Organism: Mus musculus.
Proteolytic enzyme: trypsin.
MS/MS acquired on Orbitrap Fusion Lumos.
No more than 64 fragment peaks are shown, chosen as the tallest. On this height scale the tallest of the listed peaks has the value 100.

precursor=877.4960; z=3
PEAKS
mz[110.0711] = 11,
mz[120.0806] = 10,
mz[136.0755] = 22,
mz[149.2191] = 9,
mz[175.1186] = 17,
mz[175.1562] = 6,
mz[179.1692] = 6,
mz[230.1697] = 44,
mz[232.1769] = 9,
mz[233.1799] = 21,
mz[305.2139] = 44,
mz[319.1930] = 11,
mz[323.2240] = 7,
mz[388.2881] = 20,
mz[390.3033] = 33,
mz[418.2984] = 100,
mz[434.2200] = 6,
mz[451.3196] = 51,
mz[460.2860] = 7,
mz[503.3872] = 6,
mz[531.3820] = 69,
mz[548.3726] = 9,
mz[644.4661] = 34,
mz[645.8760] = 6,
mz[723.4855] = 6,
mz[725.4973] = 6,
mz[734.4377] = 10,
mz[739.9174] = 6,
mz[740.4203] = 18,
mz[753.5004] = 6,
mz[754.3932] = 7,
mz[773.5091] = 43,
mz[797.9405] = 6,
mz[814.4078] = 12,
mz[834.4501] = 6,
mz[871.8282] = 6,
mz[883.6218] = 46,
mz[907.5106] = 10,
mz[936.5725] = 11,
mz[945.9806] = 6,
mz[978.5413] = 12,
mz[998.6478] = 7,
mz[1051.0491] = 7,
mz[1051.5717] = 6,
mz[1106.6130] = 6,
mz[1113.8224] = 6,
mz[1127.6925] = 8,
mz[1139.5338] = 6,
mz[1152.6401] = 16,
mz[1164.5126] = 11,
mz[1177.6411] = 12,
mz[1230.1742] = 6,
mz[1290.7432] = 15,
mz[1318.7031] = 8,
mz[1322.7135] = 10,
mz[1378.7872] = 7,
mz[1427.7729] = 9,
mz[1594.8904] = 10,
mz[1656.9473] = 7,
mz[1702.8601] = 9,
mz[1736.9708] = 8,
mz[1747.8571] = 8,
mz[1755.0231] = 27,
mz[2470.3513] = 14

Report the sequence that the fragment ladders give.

A precursor at m/z 877.4960 with charge 3+ means a neutral mass of 2629.466 Da.

We read the y series from the C-terminus, starting from water plus a proton (19.018):
y1 451.3196: +432.3018 = K(+304.21)
y2 883.6218: +432.3022 = K(+304.21)
y3 998.6478: +115.0260 = D
y4 1127.6925: +129.0447 = E
y5 1290.7432: +163.0507 = Y
Difference between MH+ and the last y ion: 1339.73 = residues left unassigned

b ladder (N-terminus first), start = proton (1.007):
b1 418.2984: +417.2911 = L/I with the terminal +304.21
b2 531.3820: +113.0836 = L/I
b3 644.4661: +113.0841 = L/I
b4 773.5091: +129.0430 = E
b5 936.5725: +163.0634 = Y
b7 1152.6401: +216.0676 = a gap that may be D + T, or E + S (this step gives no order)
b? 1747.8571: +595.2170 = residues left unassigned
Delta (MH+ - H2O - last b): 864.61 = a gap consistent with K(+304.21) + K(+304.21)

From b 1152.6401, y 1290.7432 and the neutral mass: 188.10 = a gap that may be S + T (this step gives no order)

Together the steps give [TMTpro]-LLLEY[216.0676 Da][188.10 Da]YEDK[TMTpro]K[TMTpro], with each open stretch written as its mass. L = Leu or Ile.

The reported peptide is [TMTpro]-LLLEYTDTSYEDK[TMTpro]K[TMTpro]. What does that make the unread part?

216.0676 Da is TD, whose residues add up to 216.075.
188.10 Da is TS, whose residues add up to 188.080.
Calculated mass 2629.467 Da; observed 2629.466 Da.

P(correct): 99%
Marked peaks: immonium Y at 136.08, whole tag at 305.21, a1 at 390.30, b1 at 418.30, y1 at 451.32, a2 at 503.39, b2 at 531.38, b3 at 644.47, y5++ at 645.88, y7++ at 739.92, b4 at 773.51, prec-NH3+++ at 871.83, y2 at 883.62, b5 at 936.57, y3 at 998.65, y4 at 1127.69, b7 at 1152.64, y5 at 1290.74, b9-H2O at 1322.71, b12 at 1747.86